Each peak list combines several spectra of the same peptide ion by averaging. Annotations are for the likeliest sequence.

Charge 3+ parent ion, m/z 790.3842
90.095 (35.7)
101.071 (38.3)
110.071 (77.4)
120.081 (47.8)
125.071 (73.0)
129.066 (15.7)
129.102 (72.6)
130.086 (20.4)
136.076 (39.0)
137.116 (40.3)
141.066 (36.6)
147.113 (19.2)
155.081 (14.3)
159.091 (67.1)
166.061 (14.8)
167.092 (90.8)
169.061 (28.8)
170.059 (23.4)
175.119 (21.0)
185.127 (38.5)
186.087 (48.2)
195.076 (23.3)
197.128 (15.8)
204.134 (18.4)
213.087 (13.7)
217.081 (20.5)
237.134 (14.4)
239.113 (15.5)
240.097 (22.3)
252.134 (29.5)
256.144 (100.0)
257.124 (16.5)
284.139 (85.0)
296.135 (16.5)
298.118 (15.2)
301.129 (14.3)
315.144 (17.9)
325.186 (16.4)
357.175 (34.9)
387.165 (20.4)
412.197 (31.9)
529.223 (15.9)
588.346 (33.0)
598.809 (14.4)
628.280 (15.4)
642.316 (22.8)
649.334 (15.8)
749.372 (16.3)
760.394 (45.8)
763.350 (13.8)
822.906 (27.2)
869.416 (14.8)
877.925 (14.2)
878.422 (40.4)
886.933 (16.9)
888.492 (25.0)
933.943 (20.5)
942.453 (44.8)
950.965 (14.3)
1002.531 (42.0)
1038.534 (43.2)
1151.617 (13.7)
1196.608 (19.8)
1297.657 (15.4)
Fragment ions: immonium Q 101.071, immonium H 110.071, immonium F 120.081, y1-H2O 129.102, y1-NH3 130.086, y1 147.113, immonium W 159.091, y3^2+ 167.092, b2-NH3 169.061, b2 186.087, y2 204.134, int(PW-CO) 256.144, int(QQ) 257.124, int(PW) 284.139, int(TH(+57.02)) 296.135, int(WQ) 315.144, int(PWQ) 412.197, y5 588.346, y10^2+ 598.809, y11^2+ 649.334, y13^2+ 749.372, y7 760.394, y14^2+ 822.906, y15-H2O^2+ 877.925, y15-NH3^2+ 878.422, y15^2+ 886.933, y8 888.492, y16-NH3^2+ 942.453, y16^2+ 950.965, y9 1002.531, y10 1196.608, y11 1297.657
Peptide call: ANPWQQFAETH(+57.02)NKGDRVEGK
Conf.: high, 98%
Mods: carbamidomethylation on H11; Elemental formula: C102H153N33O33; Theoretical neutral mass: 2368.1309 Da; Bonds covered: 14 of 19; Taxon: Escherichia coli; Residues the ladder does not order: A1-N2, P3-W4, A8-E9, G14-D15, R16-V17

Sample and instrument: The sample derives from Escherichia coli. Frag. method: HCD.